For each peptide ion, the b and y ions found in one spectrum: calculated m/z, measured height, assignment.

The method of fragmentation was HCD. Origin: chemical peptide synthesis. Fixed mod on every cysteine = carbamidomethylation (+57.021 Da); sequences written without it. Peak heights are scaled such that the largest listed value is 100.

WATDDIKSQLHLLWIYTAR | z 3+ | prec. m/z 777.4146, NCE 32
```
175.119 / 14.0 <y1>
246.156 / 5.0 <y2>
258.124 / 49.0 <b2>
347.204 / 10.0 <y3>
359.171 / 11.0 <b3>
474.198 / 4.0 <b4>
510.267 / 34.0 <y4>
586.832 / 15.0 <y9(2+)>
589.225 / 6.0 <b5>
623.351 / 44.0 <y5>
643.374 / 2.0 <y10(2+)>
648.323 / 24.0 <b11(2+)>
702.309 / 5.0 <b6>
704.865 / 18.0 <b12(2+)>
750.920 / 19.0 <y12(2+)>
761.407 / 9.0 <b13(2+)>
809.430 / 100.0 <y6>
814.967 / 30.0 <y13(2+)>
854.446 / 3.0 <b14(2+)>
871.509 / 16.0 <y14(2+)>
910.988 / 2.0 <b15(2+)>
917.436 / 1.0 <b8>
922.515 / 89.0 <y7>
929.023 / 14.0 <y15(2+)>
986.536 / 16.0 <y16(2+)>
1035.599 / 51.0 <y8>
1037.060 / 54.0 <y17(2+)>
1045.495 / 3.0 <b9>
1072.579 / 22.0 <y18(2+)>
1078.562 / 3.0 <b18(2+)>
1158.579 / 7.0 <b10>
1172.657 / 27.0 <y9>
1285.742 / 8.0 <y10>
1295.638 / 2.0 <b11>
1413.800 / 3.0 <y11>
1500.832 / 8.0 <y12>
```

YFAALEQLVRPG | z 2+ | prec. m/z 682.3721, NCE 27
```
173.092 / 100.0 <y2>
311.139 / 38.0 <b2>
329.193 / 32.0 <y3>
382.176 / 30.0 <b3>
428.262 / 14.0 <y4>
453.213 / 15.0 <b4>
541.346 / 11.0 <y5>
566.297 / 6.0 <b5>
596.330 / 12.0 <b10(2+)>
669.404 / 17.0 <y6>
798.447 / 33.0 <y7>
911.531 / 23.0 <y8>
936.483 / 5.0 <b8>
982.568 / 20.0 <y9>
1053.605 / 35.0 <y10>
1191.652 / 10.0 <b10>
```

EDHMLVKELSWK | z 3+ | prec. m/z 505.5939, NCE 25
```
147.113 / 57.0 <y1>
245.077 / 8.0 <b2>
333.192 / 10.0 <y2>
382.136 / 8.0 <b3>
395.727 / 42.0 <y6(2+)>
420.224 / 37.0 <y3>
445.261 / 9.0 <y7(2+)>
501.803 / 12.0 <y8(2+)>
513.176 / 8.0 <b4>
533.308 / 55.0 <y4>
567.323 / 61.0 <y9(2+)>
626.260 / 39.0 <b5>
635.852 / 85.0 <y10(2+)>
662.351 / 100.0 <y5>
684.834 / 12.0 <b11(2+)>
693.366 / 11.0 <y11(2+)>
725.329 / 43.0 <b6>
790.446 / 39.0 <y6>
```

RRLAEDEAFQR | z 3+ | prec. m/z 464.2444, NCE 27
```
157.108 / 4.0 <b2(2+)>
175.119 / 23.0 <y1>
213.650 / 3.0 <b3(2+)>
225.627 / 2.0 <y3(2+)>
303.178 / 8.0 <y2>
313.690 / 11.0 <b5(2+)>
371.204 / 100.0 <b6(2+)>
435.725 / 21.0 <b7(2+)>
450.246 / 29.0 <y3>
471.244 / 27.0 <b8(2+)>
521.283 / 31.0 <y4>
544.778 / 31.0 <b9(2+)>
608.807 / 38.0 <b10(2+)>
617.812 / 14.0 <y10(2+)>
650.326 / 51.0 <y5>
765.353 / 16.0 <y6>
894.395 / 2.0 <y7>
965.432 / 4.0 <y8>
```

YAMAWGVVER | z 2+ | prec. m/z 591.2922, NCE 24
```
175.119 / 4.0 <y1>
235.108 / 65.0 <b2>
304.162 / 5.0 <y2>
366.148 / 38.0 <b3>
373.203 / 9.0 <y6(2+)>
403.230 / 14.0 <y3>
408.722 / 1.0 <y7(2+)>
437.185 / 28.0 <b4>
474.242 / 21.0 <y8(2+)>
502.298 / 9.0 <y4>
509.761 / 1.0 <y9(2+)>
559.320 / 88.0 <y5>
623.265 / 12.0 <b5>
680.286 / 2.0 <b6>
745.399 / 100.0 <y6>
779.354 / 3.0 <b7>
816.436 / 72.0 <y7>
947.477 / 66.0 <y8>
1018.514 / 15.0 <y9>
```

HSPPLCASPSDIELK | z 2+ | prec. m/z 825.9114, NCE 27
```
147.113 / 3.0 <y1>
225.098 / 19.0 <b2>
260.197 / 5.0 <y2>
389.239 / 2.0 <y3>
502.324 / 4.0 <y4>
665.340 / 3.0 <y12(2+)>
696.317 / 1.0 <b13(2+)>
713.866 / 100.0 <y13(2+)>
757.382 / 7.0 <y14(2+)>
801.435 / 3.0 <y7>
850.388 / 2.0 <b8>
888.467 / 2.0 <y8>
959.504 / 1.0 <y9>
1119.535 / 2.0 <y10>
1149.499 / 3.0 <b11>
1262.583 / 1.0 <b12>
1329.672 / 4.0 <y12>
1391.626 / 5.0 <b13>
1426.725 / 20.0 <y13>
1504.710 / 2.0 <b14>
1513.757 / 2.0 <y14>
```

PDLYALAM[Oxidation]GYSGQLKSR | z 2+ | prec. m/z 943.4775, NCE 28
```
175.119 / 25.9 <y1>
213.087 / 39.6 <b2>
262.151 / 32.8 <y2>
326.171 / 74.1 <b3>
390.246 / 22.4 <y3>
489.234 / 39.6 <b4>
503.330 / 12.1 <y4>
560.271 / 86.2 <b5>
663.845 / 10.3 <y12(2+)>
673.356 / 41.4 <b6>
688.410 / 31.0 <y6>
699.364 / 12.1 <y13(2+)>
744.393 / 39.6 <b7>
775.442 / 44.8 <y7>
780.896 / 12.1 <y14(2+)>
837.438 / 50.0 <y15(2+)>
891.428 / 12.1 <b8>
938.505 / 25.9 <y8>
948.450 / 8.6 <b9>
995.527 / 89.6 <y9>
1111.513 / 10.3 <b10>
1142.562 / 65.5 <y10>
1213.599 / 100.0 <y11>
1326.683 / 46.6 <y12>
1397.721 / 36.2 <y13>
```